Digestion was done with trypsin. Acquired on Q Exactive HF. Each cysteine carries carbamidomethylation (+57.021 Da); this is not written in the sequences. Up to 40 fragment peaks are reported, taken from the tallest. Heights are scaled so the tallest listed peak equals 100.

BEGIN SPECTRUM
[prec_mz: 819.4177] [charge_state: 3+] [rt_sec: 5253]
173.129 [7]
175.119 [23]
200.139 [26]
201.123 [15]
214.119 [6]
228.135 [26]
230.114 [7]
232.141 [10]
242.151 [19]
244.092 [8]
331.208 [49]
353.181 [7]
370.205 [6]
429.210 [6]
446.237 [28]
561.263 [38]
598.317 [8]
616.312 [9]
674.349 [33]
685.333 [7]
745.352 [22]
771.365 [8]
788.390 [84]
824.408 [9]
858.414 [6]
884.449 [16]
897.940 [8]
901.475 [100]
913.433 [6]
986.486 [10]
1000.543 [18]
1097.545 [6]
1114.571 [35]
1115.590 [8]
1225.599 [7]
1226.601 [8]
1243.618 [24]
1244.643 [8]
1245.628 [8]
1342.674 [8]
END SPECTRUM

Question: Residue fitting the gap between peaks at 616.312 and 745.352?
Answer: The spacing of 129.040 matches glutamate (E), whose residue mass is 129.043.

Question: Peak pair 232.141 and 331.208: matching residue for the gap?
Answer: The separation is 99.067, consistent with valine (V) at residue mass 99.068.

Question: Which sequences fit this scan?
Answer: ISTQWELQQVENVLNIDDVGR - 99%

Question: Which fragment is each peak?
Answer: 173.129 is a(2), 175.119 is y(1), 200.139 is internal QV-28, 201.123 is b(2), 214.119 is internal NV, 228.135 is internal QV, 230.114 is internal TQ, 232.141 is y(2), 242.151 is internal LQ, 244.092 is internal EN, 331.208 is y(3), 429.210 is y(4)-17, 446.237 is y(4), 561.263 is y(5), 616.312 is b(5), 674.349 is y(6), 745.352 is b(6), 771.365 is y(7)-17, 788.390 is y(7), 884.449 is y(8)-17, 901.475 is y(8), 986.486 is b(8), 1000.543 is y(9), 1226.601 is y(11)-17, 1243.618 is y(11), 1342.674 is b(11)